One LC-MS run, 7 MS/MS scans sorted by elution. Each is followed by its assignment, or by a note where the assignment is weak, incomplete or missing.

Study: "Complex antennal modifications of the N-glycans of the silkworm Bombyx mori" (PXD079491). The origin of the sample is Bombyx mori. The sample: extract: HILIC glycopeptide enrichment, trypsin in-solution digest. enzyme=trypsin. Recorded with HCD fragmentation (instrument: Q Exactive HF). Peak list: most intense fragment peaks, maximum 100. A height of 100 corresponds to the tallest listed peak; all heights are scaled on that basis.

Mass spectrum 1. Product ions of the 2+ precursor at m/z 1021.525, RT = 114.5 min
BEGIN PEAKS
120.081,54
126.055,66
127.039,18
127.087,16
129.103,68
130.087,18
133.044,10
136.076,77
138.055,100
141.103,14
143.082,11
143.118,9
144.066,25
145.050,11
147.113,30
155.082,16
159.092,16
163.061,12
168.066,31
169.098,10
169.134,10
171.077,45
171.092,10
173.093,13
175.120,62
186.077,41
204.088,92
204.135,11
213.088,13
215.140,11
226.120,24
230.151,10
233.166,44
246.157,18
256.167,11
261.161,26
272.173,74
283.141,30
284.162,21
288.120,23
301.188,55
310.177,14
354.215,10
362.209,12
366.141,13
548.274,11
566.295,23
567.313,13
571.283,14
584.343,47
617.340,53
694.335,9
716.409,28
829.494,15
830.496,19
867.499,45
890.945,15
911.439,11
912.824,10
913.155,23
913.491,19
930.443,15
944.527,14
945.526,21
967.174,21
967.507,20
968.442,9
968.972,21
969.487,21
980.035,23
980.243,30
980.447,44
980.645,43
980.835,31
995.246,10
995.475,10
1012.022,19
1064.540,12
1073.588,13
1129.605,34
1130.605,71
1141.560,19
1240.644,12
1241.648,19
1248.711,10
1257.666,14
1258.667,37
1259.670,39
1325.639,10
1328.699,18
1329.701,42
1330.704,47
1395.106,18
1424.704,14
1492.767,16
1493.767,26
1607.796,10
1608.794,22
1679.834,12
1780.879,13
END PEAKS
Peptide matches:
1) FITADYAQGQDIVGSQVAR as its M+3 isotope 95%
Molecular formula: C89H139N25O30
Calculated mass: 2038.0120 Da
Bond coverage: 12 of 18
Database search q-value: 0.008
Peak identities: Imm-Y (136.076) | y11 iso1 (1130.605) | y1 (175.120) | Imm-F (120.081) | y6 (617.340) | y13 iso2 (1330.704) | a2 (233.166) | y13 iso1 (1329.701) | y12 iso2 (1259.670) | y12 iso1 (1258.667) | y11 (1129.605) | y7 (716.409) | b2 (261.161) | y9 iso1 (945.526) | y12-NH3 iso1 (1241.648) | y8 iso1 (830.496) | y13 (1328.699) | y2 (246.157) | y8 (829.494) | y9 (944.527) | y12 (1257.666) | b3 (362.209) | y12-NH3 (1240.644) | b5 (548.274)

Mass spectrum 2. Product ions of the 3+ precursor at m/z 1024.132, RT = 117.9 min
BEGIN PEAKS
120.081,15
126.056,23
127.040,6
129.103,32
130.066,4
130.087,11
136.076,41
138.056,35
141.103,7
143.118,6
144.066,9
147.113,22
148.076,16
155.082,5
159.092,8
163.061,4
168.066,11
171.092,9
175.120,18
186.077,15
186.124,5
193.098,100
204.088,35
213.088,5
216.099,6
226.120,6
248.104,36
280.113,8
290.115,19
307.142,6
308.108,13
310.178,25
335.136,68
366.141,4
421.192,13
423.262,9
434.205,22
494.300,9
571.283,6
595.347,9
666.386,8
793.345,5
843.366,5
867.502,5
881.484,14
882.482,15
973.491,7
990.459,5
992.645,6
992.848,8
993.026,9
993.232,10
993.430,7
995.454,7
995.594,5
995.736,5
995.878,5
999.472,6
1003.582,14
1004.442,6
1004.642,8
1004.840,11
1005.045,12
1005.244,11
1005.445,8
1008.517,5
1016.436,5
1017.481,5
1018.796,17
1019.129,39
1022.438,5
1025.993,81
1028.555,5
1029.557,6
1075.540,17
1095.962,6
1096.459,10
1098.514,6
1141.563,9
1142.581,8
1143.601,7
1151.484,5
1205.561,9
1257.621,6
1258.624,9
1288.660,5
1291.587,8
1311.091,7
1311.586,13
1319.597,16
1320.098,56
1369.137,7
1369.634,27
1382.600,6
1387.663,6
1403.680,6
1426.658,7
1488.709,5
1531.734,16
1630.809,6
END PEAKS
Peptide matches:
1) (+57.02)-YNVGGDVDRYDSGQTEDNFSQATALYK 75%
Peak identities: a1 (193.098) | b2 (335.136) | Imm-Y (136.076) | y1-H2O (129.103) | y12-NH3 (1369.634) | y2 (310.178) | y1 (147.113) | b3 (434.205) | Imm-F (120.081) | y8 iso1 (882.482) | y8 (881.484) | y1-NH3 (130.087) | y3 (423.262) | y4 (494.300) | y5 (595.347) | y10 (1142.581) | y6 (666.386) | y11 (1257.621) | y9 iso1 (1029.557) | a2 (307.142) | y9 (1028.555)

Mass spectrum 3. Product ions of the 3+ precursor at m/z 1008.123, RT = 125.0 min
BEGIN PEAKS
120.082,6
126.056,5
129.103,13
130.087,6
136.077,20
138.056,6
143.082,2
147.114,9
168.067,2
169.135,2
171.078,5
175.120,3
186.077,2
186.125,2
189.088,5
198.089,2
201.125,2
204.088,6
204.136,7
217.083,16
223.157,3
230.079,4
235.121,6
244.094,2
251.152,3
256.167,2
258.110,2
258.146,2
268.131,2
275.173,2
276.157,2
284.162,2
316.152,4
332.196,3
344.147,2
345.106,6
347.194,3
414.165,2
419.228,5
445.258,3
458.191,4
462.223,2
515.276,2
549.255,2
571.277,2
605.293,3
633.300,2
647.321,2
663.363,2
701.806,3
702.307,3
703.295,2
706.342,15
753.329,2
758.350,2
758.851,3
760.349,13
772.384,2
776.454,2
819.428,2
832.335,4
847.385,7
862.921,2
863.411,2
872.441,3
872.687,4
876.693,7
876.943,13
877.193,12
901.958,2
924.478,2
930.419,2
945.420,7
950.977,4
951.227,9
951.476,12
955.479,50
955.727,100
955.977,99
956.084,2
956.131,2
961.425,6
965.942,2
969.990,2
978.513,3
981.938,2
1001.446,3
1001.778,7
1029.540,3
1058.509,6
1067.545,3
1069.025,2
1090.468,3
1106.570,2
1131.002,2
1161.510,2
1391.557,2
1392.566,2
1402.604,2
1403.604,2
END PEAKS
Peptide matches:
1) KSDDEQELINDDILDDAENSPNSDAEK as its M+3 isotope 90%
Molecular formula: C121H191N33O57
Calculated mass: 3018.3062 Da
Bond coverage: 17 of 26
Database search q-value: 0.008
Peak identities: y7 (760.349) | y1-H2O (129.103) | y1 (147.114) | y8 (847.385) | b8 (945.420) | prec-NH3 3+ iso1 (1001.778) | b9 (1058.509) | y1-NH3 (130.087) | y9 (961.425) | b7 (832.335) | b12 2+ iso1 (702.307) | prec-NH3 3+ (1001.446) | y3 (347.194) | y10 (1090.468) | b12 2+ (701.806) | b13 2+ iso1 (758.851) | y5 (549.255) | b6 (703.295) | y2 (276.157) | y13 iso1 (1392.566) | b12 iso1 (1403.604) | y4 (462.223) | b13 2+ (758.350) | y13 (1391.557) | b12 (1402.604) | y2-H2O (258.146) | y11 (1161.510)

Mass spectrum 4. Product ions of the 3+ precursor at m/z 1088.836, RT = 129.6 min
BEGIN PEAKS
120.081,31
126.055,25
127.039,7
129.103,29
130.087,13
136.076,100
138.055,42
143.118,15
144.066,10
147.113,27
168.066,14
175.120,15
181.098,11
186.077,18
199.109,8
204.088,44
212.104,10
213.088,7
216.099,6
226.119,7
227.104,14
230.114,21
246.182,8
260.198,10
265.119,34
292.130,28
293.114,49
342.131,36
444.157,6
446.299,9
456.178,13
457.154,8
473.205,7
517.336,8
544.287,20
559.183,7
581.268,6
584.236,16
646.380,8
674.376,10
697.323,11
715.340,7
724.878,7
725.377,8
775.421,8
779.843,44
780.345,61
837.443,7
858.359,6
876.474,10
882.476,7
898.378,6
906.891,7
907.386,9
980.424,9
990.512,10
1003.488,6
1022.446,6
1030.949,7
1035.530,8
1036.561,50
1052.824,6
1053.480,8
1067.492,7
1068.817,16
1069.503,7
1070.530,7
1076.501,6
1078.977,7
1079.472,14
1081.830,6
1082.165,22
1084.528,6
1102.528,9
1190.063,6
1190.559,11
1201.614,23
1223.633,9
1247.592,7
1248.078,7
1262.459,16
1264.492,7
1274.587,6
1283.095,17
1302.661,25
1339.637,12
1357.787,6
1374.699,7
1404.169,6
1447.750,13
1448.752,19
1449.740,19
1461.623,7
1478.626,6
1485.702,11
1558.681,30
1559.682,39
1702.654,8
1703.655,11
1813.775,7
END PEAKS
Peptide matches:
1) YEYQIADGTHVGEEGYFTNPNTEEASLVK as its M+3 isotope 99%
Molecular formula: C144H209N35O52
Calculated mass: 3260.4786 Da
Bond coverage: 17 of 28
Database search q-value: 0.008
Peak identities: Imm-Y (136.076) | b2 (293.114) | a2 (265.119) | Imm-F (120.081) | y1-H2O (129.103) | y1 (147.113) | y12 (1302.661) | y11 (1201.614) | prec-NH3 3+ (1082.165) | y10 2+ (544.287) | y13 (1449.740) | y24 2+ (1283.095) | b4 (584.236) | b19-H2O 2+ iso1 (1079.472) | b3 (456.178) | y1-NH3 (130.087) | y25 2+ (1339.637) | y22 2+ iso1 (1190.559) | b5 (697.323) | y9 (990.512) | y8 (876.474) | b17 2+ (980.424) | b16 2+ iso1 (907.386) | y4 (446.299) | y7 (775.421) | y5 (517.336) | y6 (646.380) | y2 (246.182) | b18 2+ (1030.949) | b19-H2O 2+ (1078.977) | b16 2+ (906.891) | y10-NH3 (1070.530) | y22 2+ (1190.063) | b18-NH3 2+ (1022.446) | y24-NH3 2+ (1274.587) | prec-H2O 3+ (1081.830) | b16-NH3 2+ (898.378)

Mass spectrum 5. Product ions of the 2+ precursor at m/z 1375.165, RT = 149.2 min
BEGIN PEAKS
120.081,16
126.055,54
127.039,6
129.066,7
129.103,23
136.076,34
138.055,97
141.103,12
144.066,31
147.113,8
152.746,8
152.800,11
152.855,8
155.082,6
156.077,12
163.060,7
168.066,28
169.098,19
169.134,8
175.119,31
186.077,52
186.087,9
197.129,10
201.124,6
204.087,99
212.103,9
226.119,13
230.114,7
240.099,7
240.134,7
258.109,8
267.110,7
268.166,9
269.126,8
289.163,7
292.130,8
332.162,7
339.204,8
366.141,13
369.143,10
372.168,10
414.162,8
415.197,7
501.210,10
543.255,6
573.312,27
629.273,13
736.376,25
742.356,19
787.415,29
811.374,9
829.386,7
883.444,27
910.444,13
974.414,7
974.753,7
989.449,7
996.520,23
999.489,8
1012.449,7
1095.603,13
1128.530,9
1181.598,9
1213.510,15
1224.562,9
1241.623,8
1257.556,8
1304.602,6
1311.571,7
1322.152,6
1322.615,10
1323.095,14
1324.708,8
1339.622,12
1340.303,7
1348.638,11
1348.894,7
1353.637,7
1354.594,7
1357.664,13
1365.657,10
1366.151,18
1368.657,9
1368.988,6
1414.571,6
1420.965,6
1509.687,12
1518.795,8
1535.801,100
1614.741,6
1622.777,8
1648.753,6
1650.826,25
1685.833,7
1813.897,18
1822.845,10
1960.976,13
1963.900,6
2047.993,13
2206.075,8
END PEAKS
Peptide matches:
1) GQGTQASASFYDPNTQVLFYGQVNR as its M+1 isotope 98%
Molecular formula: C121H178N34O40
Calculated mass: 2747.2940 Da
Bond coverage: 15 of 24
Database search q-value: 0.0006
Peak identities: y13 (1535.801) | Imm-Y (136.076) | y1 (175.119) | y7 (883.444) | y5 (573.312) | y6 (736.376) | y14 (1650.826) | y8 (996.520) | prec-NH3 2+ (1366.151) | y15 (1813.897) | Imm-F (120.081) | b12 (1213.510) | y16 (1960.976) | y17 (2047.993) | y9 (1095.603) | prec-H2O 2+ (1365.657) | b2 (186.087) | internal-ASA-H2O (212.103) | y19 (2206.075) | y11 (1324.708) | internal-QGTQ (415.197) | y2 (289.163) | internal-ASA (230.114) | b6 (543.255)

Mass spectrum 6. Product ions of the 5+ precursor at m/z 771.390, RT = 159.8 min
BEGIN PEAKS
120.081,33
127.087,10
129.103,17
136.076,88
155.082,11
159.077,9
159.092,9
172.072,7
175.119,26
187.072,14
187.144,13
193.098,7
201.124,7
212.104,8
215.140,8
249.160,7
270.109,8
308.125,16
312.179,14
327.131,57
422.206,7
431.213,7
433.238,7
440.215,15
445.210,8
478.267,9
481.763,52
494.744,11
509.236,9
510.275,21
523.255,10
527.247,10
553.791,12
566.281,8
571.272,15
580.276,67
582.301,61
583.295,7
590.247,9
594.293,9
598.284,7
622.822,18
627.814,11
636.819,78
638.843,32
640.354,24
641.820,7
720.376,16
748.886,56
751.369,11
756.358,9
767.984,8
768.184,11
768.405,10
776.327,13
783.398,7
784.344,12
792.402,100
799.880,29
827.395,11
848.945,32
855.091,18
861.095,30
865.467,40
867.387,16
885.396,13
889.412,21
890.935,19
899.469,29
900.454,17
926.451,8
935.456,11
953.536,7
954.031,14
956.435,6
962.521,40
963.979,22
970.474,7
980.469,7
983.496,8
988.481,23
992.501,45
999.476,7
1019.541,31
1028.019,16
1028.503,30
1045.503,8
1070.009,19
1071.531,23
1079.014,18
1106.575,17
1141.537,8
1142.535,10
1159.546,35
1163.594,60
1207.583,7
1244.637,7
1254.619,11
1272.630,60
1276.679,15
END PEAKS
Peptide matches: not identified

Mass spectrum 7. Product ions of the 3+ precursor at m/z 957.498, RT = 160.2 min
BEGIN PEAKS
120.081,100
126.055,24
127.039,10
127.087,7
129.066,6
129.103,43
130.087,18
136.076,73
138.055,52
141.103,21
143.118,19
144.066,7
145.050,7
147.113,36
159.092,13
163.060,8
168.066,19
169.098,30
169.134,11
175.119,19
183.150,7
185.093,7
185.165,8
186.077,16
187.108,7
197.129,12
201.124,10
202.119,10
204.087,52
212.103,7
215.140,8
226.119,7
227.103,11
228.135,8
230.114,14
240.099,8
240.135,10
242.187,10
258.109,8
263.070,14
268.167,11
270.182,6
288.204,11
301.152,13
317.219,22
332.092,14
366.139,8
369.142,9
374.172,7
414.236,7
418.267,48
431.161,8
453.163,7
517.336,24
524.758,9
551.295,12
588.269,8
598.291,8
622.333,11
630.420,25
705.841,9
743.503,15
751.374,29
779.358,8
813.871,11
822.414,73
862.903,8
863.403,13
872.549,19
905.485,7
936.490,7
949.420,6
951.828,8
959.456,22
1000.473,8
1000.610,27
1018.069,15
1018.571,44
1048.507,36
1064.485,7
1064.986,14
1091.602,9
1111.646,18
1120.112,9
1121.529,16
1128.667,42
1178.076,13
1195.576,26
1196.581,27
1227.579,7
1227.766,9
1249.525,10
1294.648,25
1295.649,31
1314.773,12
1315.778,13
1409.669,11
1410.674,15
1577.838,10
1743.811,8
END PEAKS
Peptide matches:
1) (+57.02)-TAAIHAEAPEFVDM(+15.99)SVQQEILVTGIK 60%
Peak identities: Imm-F (120.081) | b8 (822.414) | y4 (418.267) | y1-H2O (129.103) | y10 (1128.667) | b10 (1048.507) | y1 (147.113) | b12 iso1 (1295.649) | internal-AP (169.098) | b7 (751.374) | b11 iso1 (1196.581) | y9 (1000.610) | b11 (1195.576) | b12 (1294.648) | y6 (630.420) | y5 (517.336) | y3 (317.219) | internal-AP-CO (141.103) | y8 (872.549) | y10-NH3 (1111.646) | y1-NH3 (130.087) | y7 (743.503) | b13 iso1 (1410.674) | b19 2+ iso1 (1064.986) | b2 (230.114) | internal-DM(+15.99) (263.070) | b16-H2O 2+ iso1 (863.403) | b3 (301.152) | y12 iso1 (1315.778) | b5 (551.295) | y12 (1314.773) | b13 (1409.669) | b6 (622.333) | internal-PE (227.103) | y4-NH3 2+ (201.124) | a2 (202.119) | y2-H2O (242.187) | b10 2+ (524.758) | internal-QE-H2O (240.099) | b11 2+ (598.291) | internal-VQ (228.135) | prec-NH3 3+ (951.828) | internal-QE (258.109) | b16-H2O 2+ (862.903) | internal-PEFVD (588.269) | b19 2+ (1064.485) | internal-SV (187.108) | b2-H2O (212.103) | internal-PEF (374.172) | b4 (414.236)